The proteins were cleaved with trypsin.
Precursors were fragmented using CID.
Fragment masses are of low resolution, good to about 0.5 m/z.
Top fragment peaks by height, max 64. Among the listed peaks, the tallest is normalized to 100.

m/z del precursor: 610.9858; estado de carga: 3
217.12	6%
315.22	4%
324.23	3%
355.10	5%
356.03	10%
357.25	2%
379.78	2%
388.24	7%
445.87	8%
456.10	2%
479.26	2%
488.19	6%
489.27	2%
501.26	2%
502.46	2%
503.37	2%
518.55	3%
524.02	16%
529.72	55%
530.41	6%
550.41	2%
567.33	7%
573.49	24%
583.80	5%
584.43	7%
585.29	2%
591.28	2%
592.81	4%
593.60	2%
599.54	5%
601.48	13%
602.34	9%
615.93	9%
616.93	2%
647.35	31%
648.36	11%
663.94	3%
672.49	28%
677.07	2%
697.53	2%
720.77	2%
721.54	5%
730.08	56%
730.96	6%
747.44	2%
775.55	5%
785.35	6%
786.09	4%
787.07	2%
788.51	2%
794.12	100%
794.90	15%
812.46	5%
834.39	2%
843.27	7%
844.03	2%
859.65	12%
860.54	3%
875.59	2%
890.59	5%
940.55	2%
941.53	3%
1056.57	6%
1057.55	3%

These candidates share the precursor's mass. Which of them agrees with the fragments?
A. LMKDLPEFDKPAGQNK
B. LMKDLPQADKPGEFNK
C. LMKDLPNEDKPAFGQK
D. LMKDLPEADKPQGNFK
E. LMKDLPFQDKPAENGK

LMKDLPNEDKPAFGQK, labeled C.

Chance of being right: 99%
Peak annotations:
m/z 217.12: a2
m/z 479.26: y4
m/z 488.19: b4
m/z 489.27: b4 M+1
m/z 524.02: y14-H2O+++ or y14-NH3+++
m/z 529.72: y14+++
m/z 550.41: y5
m/z 573.49: y15+++ or a5
m/z 592.81: b10++
m/z 601.48: b5
m/z 615.93: y11++
m/z 647.35: y6
m/z 648.36: y6 M+1
m/z 672.49: y12++
m/z 730.08: y13++
m/z 775.55: y7
m/z 794.12: y14++
m/z 812.46: b7
m/z 859.65: y15++
m/z 890.59: y8
m/z 941.53: b8
m/z 1056.57: b9
m/z 1057.55: b9 M+1